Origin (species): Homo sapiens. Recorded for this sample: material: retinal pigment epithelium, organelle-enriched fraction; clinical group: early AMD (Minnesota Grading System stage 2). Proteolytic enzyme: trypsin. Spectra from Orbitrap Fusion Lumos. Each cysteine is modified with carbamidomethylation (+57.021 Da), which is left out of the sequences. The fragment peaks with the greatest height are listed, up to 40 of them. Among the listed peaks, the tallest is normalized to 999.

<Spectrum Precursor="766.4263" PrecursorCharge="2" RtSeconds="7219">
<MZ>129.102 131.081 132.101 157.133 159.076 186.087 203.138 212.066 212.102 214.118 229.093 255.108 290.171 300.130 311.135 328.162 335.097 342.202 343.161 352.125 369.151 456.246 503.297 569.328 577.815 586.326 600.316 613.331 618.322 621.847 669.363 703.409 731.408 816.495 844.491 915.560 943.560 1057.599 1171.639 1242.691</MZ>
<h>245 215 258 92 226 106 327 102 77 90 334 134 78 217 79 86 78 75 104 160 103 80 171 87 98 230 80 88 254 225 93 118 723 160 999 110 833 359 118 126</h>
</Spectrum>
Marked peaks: y(1) +I = 132.101; y(2) +A = 203.138; y(3) +S = 290.171; b(5) = 503.297; b(6) +D = 618.322; b(7) +I = 731.408; b(8) +L = 844.491; b(9) +V = 943.560; b(10) +N = 1057.599; b(11) +N = 1171.639; b(11)^2 = 586.326; b(12) +A = 1242.691; b(12)^2 = 621.847; b(6)-H2O = 600.316; b(11)-NH3^2 = 577.815; b(12)-NH3^2 = 613.331; a(7) = 703.409; a(8) = 816.495; a(9) = 915.560; int AS-CO = 131.081; int AS = 159.076; int NA = 186.087; int VN = 214.118; int NN = 229.093; int NNA = 300.130; int VNN = 328.162; int IDI = 342.202; int GGID = 343.161
Plausible peptides: {"KFGGIDILVNNASAI": "99%"}
Modifications: none
Formula: C69H114N18O21
Precursor mass error: -1.7 ppm
Explained intensity: 84%
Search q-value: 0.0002
Source protein: Hydroxysteroid dehydrogenase-like protein 2 (HSDL2, Q6YN16)
Position in protein: 91-105
Cleavage: one end was not made by the enzyme